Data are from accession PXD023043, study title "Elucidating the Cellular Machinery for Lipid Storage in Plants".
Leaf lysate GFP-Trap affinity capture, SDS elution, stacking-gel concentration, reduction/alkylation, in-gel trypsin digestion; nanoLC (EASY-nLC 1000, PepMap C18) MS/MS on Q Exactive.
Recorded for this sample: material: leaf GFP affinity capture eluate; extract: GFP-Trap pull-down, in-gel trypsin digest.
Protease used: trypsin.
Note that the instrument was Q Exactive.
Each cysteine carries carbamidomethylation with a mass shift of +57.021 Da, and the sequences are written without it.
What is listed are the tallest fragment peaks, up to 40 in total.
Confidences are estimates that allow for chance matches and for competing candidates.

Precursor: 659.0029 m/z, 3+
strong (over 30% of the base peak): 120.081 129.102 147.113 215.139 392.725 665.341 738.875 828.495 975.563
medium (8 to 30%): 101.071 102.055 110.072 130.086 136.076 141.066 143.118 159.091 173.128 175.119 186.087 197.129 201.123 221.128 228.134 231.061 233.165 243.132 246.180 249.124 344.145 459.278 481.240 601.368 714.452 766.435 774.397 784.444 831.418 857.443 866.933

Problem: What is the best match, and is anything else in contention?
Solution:
#1 ELANAFSELTDPLDQRR (confident, 99%)

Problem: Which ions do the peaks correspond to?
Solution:
ion	m/z
imm Q	101.071
a1	102.055
imm F	120.081
y1	175.119
AN internal	186.087
a2	215.139
b2	243.132
y6++	392.725
y3	459.278
b5-H2O	481.240
y11++	665.341
y12++	738.875
y6-H2O	766.435
y13++	774.397
y6	784.444
y14++	831.418
y15++	866.933
Looks chimeric with: DDLFNINAGIVK (2+, m/z 659.86): y1 147.113, b2 231.061, y2 246.180, b3 344.145, y6 601.368, y7 714.452, y8 828.495, y9 975.563